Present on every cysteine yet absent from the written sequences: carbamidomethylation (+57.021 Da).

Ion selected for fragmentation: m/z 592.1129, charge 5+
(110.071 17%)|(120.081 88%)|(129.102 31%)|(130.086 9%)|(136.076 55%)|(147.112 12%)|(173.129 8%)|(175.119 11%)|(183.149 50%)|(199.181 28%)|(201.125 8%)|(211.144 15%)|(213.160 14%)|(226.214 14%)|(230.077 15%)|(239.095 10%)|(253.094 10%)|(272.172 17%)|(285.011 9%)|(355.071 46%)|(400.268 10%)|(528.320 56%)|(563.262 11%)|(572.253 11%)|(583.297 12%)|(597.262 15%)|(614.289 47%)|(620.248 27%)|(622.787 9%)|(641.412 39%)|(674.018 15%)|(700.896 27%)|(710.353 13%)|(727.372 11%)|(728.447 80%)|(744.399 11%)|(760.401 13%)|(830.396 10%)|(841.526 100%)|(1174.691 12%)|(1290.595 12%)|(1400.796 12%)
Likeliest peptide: AKNEGNLPLYGFHDPESFVLSIQKPR - 0.90
Chemical formula: C135H206N36O39
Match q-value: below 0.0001
Source protein: 6-phosphogluconate dehydrogenase, decarboxylating (LOC101247915, A0A3Q7GF14)
Organism: Solanum lycopersicum
Matched peaks: 110.071 is imm. H, 120.081 is imm. F, 136.076 is imm. Y, 173.129 is int(LS-CO), 175.119 is y(1), 183.149 is int(LP-CO), 201.125 is int(LS), 211.144 is int(LP), 213.160 is int(VL), 253.094 is int(HD), 272.172 is y(2), 400.268 is y(3), 528.320 is y(4), 597.262 is b(6)-NH3, 614.289 is b(6), 641.412 is y(5), 674.018 is y(17)+++, 700.896 is y(12)++, 710.353 is b(7)-NH3, 727.372 is b(7), 728.447 is y(6), 841.526 is y(7), 1174.691 is y(10), 1400.796 is y(12)

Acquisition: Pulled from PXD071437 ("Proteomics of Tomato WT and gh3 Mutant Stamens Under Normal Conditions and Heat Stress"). Species of origin: Solanum lycopersicum. Sample details: strain: Micro-Tom; material: stamens from 10 mm floral buds. Digestion of the proteins employed trypsin. Run on Q Exactive.